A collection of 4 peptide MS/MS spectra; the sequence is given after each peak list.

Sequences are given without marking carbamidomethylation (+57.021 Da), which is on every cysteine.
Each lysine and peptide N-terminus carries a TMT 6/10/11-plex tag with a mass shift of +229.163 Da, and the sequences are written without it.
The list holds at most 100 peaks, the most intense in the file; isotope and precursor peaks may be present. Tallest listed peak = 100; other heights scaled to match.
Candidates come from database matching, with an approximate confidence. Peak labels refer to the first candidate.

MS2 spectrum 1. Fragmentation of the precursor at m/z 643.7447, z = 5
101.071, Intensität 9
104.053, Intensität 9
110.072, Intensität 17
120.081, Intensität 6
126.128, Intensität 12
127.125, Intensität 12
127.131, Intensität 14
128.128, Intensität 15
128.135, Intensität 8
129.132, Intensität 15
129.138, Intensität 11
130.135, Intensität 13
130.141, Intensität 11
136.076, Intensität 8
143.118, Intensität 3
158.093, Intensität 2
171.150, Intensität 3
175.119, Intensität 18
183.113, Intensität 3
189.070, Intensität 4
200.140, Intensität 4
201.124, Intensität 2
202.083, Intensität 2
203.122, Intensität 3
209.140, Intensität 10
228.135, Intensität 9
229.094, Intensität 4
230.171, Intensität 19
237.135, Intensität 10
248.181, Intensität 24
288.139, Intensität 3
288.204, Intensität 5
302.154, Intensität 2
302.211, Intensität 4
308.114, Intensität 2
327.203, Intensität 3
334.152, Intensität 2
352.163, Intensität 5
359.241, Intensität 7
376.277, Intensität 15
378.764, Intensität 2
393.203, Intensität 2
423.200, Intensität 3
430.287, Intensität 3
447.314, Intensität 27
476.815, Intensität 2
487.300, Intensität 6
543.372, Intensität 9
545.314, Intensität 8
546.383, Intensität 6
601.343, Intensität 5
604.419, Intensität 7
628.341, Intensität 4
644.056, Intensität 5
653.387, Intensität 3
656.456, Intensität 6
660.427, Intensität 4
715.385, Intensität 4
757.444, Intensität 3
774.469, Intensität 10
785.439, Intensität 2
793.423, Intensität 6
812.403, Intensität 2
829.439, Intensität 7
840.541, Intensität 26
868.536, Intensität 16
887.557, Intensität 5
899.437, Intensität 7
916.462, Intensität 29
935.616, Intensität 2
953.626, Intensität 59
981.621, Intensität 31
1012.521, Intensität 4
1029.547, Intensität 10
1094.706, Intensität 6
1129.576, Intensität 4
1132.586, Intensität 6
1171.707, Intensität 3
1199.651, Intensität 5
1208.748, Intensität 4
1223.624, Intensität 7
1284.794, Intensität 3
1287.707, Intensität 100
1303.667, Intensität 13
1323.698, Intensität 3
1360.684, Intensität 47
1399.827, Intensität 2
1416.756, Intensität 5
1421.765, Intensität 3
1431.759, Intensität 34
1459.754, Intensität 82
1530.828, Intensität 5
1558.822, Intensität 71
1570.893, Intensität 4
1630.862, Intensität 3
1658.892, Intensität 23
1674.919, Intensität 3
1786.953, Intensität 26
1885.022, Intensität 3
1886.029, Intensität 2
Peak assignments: 175.119: y1 +R, 288.204: y2 +L, 359.241: y3 +A, 487.300: y4 +Q, 601.343: y5 +N, 715.385: y6 +N, 916.462: y8 +SN, 1029.547: y9 +L, 1199.651: y11 +GL, 1303.667: b10, 1360.684: b11 +G, 1459.754: b12 +V, 1558.822: b13 +V, 1885.022: b16 +VQV, 158.093: y1-NH3, 812.403: y7-NH3, 899.437: y8-NH3, 1012.521: y9-NH3, 1431.759: a12, 1530.828: a13, 288.139: int. VMG, 302.154: int. MGL, 327.203: int. VVQ, 423.200: int. VDAH, 101.071: imm(Q), 104.053: imm(M), 110.072: imm(H), 230.171: whole tag, 126.128: tag reporter, 127.125: tag reporter, 127.131: tag reporter, 128.128: tag reporter, 128.135: tag reporter, 129.132: tag reporter, 129.138: tag reporter, 130.135: tag reporter, 130.141: tag reporter, 1886.029: b16 iso1
Suggested sequence: HVDAHATLNDGVVVQVMGLLSNNNQALR (near certain, 99%)
Chemical formula: C134[13C]4H229N42[15N]O43S | Share of listed intensity explained: 48% | Backbone bonds with an ion: 14 of 27 | Observed mass: 3213.687 Da

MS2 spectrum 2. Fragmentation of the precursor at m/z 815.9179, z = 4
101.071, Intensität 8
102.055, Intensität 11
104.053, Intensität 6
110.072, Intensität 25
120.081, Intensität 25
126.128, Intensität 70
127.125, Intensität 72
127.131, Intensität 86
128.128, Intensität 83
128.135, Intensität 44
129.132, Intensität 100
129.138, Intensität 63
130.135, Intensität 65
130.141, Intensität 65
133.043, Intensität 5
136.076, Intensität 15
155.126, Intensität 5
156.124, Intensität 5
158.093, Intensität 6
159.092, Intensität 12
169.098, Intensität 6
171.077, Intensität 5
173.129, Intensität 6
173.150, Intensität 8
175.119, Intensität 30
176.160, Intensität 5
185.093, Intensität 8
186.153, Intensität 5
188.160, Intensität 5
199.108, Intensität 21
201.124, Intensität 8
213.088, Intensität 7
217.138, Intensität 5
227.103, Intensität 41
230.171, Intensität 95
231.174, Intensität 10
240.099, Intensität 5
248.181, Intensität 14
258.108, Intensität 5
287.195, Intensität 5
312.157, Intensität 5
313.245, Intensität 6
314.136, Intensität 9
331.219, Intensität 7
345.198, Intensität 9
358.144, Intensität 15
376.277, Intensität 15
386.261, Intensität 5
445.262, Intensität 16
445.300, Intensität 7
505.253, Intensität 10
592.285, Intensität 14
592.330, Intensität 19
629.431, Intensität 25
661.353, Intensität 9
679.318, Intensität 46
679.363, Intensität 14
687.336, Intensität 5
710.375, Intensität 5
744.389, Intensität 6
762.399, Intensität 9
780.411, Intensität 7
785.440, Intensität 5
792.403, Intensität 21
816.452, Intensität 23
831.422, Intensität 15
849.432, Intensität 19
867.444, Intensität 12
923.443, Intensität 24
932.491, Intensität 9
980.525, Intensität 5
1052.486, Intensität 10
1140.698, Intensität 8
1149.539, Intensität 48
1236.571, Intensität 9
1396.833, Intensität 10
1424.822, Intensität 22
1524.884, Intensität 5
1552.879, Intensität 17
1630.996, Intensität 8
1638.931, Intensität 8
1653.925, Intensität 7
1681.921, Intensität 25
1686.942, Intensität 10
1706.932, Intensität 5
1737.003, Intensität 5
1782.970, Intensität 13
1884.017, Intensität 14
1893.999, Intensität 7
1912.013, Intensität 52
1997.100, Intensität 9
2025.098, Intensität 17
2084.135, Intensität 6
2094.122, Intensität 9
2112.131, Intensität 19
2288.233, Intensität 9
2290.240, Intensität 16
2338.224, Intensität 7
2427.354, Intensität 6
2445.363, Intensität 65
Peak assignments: 175.119: y1 +R, 505.253: y4 +GSW, 592.285: y5 +S, 679.318: y6 +S, 792.403: y7 +I, 923.443: y8 +M, 1052.486: y9 +E, 1149.539: y10 +P, 1236.571: y11 +S, 287.195: b1 +G, 445.262: b3 +SA, 592.330: b4 +F, 679.363: b5 +S, 780.411: b6 +T, 867.444: b7 +S, 980.525: b8 +I, 1424.822: b10 +SK, 1552.879: b11 +Q, 1681.921: b12 +E, 1782.970: b13 +T, 1912.013: b14 +E, 2025.098: b15 +L, 2112.131: b16 +S, 2338.224: b18 +PE, 158.093: y1-NH3, 661.353: b5-H2O, 762.399: b6-H2O, 849.432: b7-H2O, 1893.999: b14-H2O, 2094.122: b16-H2O, 1396.833: a10, 1524.884: a11, 1653.925: a12, 1884.017: a14, 1997.100: a15, 2084.135: a16, 173.129: int. SI-CO, 185.093: int. SP, 199.108: int. PE-CO, 201.124: int. SI, 227.103: int. PE, 240.099: int. QE-H2O, 258.108: int. QE, 314.136: int. SPE, 358.144: int. PEM, 445.300: int. SK, 101.071: imm(Q), 102.055: imm(E), 104.053: imm(M), 120.081: imm(F), 159.092: imm(W), 230.171: whole tag, 126.128: tag reporter, 127.125: tag reporter, 127.131: tag reporter, 128.128: tag reporter, 128.135: tag reporter, 129.132: tag reporter, 129.138: tag reporter, 130.135: tag reporter, 130.141: tag reporter, 231.174: whole tag iso1
Suggested sequence: GSAFSTSISKQETELSPEMISSGSWR (near certain, 99%)
Chemical formula: C135[13C]8H228N34[15N]2O48S | Share of listed intensity explained: 79% | Backbone bonds with an ion: 21 of 25 | Observed mass: 3259.642 Da

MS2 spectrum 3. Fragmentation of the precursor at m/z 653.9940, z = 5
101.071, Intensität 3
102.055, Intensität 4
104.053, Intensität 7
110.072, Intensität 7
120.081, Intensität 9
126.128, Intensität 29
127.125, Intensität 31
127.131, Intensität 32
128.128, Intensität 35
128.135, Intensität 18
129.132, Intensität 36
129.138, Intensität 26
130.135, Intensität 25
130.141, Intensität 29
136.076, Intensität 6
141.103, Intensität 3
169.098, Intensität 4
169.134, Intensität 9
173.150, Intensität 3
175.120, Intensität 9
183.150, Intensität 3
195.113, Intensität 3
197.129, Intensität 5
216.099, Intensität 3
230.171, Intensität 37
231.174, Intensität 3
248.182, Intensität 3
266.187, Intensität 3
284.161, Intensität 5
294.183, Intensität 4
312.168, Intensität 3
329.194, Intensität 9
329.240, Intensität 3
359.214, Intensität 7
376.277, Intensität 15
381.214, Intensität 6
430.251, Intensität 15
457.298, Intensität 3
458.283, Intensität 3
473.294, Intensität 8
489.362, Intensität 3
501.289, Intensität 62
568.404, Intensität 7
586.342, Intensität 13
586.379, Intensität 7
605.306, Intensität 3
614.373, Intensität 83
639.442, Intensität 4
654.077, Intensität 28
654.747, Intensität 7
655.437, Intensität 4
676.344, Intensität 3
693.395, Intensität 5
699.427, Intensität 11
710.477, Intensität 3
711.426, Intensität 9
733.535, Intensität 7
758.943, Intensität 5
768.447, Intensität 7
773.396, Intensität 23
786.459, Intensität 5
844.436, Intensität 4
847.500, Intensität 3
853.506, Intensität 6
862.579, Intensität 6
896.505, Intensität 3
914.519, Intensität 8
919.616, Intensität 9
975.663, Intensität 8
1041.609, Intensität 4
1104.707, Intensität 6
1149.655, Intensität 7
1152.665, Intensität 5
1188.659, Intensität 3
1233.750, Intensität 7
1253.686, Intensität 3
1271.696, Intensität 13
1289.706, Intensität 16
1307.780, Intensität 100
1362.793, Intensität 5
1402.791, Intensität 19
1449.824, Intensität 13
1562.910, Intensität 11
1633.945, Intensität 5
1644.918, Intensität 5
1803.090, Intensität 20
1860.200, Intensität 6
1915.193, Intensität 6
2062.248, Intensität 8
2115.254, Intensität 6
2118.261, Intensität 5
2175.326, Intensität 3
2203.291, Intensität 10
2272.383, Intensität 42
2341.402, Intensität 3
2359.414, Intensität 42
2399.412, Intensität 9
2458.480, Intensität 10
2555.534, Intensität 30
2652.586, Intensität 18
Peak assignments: 376.277: y1 +K, 733.535: y2 +K, 862.579: y3 +E, 975.663: y4 +L, 1104.707: y5 +E, 1233.750: y6 +E, 1362.793: y7 +E, 1449.824: y8 +S, 1562.910: y9 +L, 1633.945: y10 +A, 2062.248: y12 +KA, 2175.326: y13 +L, 2272.383: y14 +P, 2359.414: y15 +S, 2458.480: y16 +V, 2555.534: y17 +P, 2652.586: y18 +P, 359.214: b1 +E, 430.251: b2 +A, 501.289: b3 +A, 614.373: b4 +L, 711.426: b5 +P, 2341.402: y15-H2O, 473.294: a3, 586.379: a4, 169.134: int. PV-CO, 195.113: int. PP, 197.129: int. PV, 284.161: int. PVS, 294.183: int. PPV, 381.214: int. PPVS, 568.404: int. PLK, 639.442: int. PLKA, 655.437: int. SPLK, 710.477: int. PLKAA, 102.055: imm(E), 230.171: whole tag, 126.128: tag reporter, 127.125: tag reporter, 127.131: tag reporter, 128.128: tag reporter, 128.135: tag reporter, 129.132: tag reporter, 129.138: tag reporter, 130.135: tag reporter, 130.141: tag reporter, 231.174: whole tag iso1
Suggested sequence: EAALPPVSPLKAALSEEELEKK (near certain, 99%)
Chemical formula: C137[13C]16H257N29[15N]4O43 | Share of listed intensity explained: 63% | Backbone bonds with an ion: 20 of 21 | Observed mass: 3264.934 Da

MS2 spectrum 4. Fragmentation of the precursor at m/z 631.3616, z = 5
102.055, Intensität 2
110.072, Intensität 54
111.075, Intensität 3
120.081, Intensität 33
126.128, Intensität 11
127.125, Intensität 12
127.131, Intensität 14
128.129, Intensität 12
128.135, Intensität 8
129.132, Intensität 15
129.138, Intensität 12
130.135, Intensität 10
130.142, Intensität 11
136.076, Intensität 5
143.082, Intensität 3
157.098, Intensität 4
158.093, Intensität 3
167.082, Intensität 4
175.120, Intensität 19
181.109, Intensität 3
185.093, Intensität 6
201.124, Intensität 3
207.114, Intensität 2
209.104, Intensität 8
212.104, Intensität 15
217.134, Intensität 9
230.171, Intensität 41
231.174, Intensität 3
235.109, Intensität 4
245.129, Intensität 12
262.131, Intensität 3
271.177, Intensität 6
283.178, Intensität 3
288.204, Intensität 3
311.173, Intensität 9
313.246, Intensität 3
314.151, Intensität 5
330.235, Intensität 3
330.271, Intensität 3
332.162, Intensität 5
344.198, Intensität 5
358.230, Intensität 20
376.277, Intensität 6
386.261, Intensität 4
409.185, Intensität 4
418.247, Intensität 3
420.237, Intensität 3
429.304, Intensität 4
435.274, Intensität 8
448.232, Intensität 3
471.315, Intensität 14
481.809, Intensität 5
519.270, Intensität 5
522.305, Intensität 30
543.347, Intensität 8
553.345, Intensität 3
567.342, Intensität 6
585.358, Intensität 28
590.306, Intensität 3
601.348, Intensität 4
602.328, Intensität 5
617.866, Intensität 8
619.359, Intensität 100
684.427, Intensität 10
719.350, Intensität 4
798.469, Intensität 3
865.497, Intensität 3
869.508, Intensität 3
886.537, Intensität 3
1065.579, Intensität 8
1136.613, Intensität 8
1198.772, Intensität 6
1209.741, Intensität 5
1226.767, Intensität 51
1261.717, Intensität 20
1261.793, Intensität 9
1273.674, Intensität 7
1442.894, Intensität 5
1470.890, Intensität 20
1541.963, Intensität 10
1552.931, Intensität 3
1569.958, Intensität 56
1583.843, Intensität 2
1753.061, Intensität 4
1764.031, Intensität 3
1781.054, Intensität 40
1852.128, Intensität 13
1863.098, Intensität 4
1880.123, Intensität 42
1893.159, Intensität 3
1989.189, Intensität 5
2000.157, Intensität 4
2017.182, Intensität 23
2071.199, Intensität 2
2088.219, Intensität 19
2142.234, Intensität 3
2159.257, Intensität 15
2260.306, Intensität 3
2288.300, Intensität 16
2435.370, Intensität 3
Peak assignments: 175.120: y1 +R, 288.204: y2 +L, 435.274: y3 +F, 522.305: y4 +S, 619.359: y5 +P, 865.497: y7 +FV, 1065.579: y9 +AE, 1136.613: y10 +A, 1273.674: y11 +H, 1583.843: y14 +PNV, 358.230: b1 +Q, 471.315: b2 +L, 585.358: b3 +N, 684.427: b4 +V, 798.469: b5 +N, 869.508: b6 +A, 1226.767: b7 +K, 1470.890: b9 +PF, 1569.958: b10 +V, 1781.054: b12 +PN, 1880.123: b13 +V, 2017.182: b14 +H, 2088.219: b15 +A, 2159.257: b16 +A, 2288.300: b17 +E, 2435.370: b18 +F, 158.093: y1-NH3, 271.177: y2-NH3, 418.247: y3-NH3, 601.348: y5-H2O, 602.328: y5-NH3, 567.342: b3-H2O, 1209.741: b7-NH3, 1552.931: b10-NH3, 1764.031: b12-NH3, 1863.098: b13-NH3, 2000.157: b14-NH3, 2071.199: b15-NH3, 2142.234: b16-NH3, 330.235: a1, 1198.772: a7, 1442.894: a9, 1541.963: a10, 1753.061: a12, 1852.128: a13, 1989.189: a14, 2260.306: a17, 143.082: int. AA, 157.098: int. PS-CO, 167.082: int. PS-H2O, 181.109: int. HA-CO, 185.093: int. PS, 207.114: int. SF-CO, 209.104: int. HA, 212.104: int. PN, 217.134: int. PF-CO, 235.109: int. SF, 245.129: int. PF, 311.173: int. VPN, 314.151: int. PSF-H2O, 332.162: int. PSF, 344.198: int. PFV, 409.185: int. HAAE, 429.304: int. AK, 448.232: int. PNVH, 519.270: int. PNVHA, 543.347: int. NAK, 590.306: int. PNVHAA, 102.055: imm(E), 110.072: imm(H), 120.081: imm(F), 230.171: whole tag, 126.128: tag reporter, 127.125: tag reporter, 127.131: tag reporter, 128.129: tag reporter, 128.135: tag reporter, 129.132: tag reporter, 129.138: tag reporter, 130.135: tag reporter, 130.142: tag reporter, 111.075: imm(H) iso1, 231.174: whole tag iso1
Suggested sequence: QLNVNAKPFVPNVHAAEFVPSFLR (near certain, 99%)
Chemical formula: C142[13C]8H232N36[15N]2O36 | Share of listed intensity explained: 92% | Backbone bonds with an ion: 21 of 23 | Observed mass: 3151.772 Da

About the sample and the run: Sample from Homo sapiens. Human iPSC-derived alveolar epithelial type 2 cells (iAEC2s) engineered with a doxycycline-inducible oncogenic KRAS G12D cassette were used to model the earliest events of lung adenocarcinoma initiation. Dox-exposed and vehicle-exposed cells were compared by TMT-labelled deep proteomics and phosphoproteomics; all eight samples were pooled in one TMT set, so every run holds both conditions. Peptides were generated by digestion with trypsin. The peptides were measured on Q Exactive HF-X. The software merged each recognised isotope cluster into one peak at charge 1.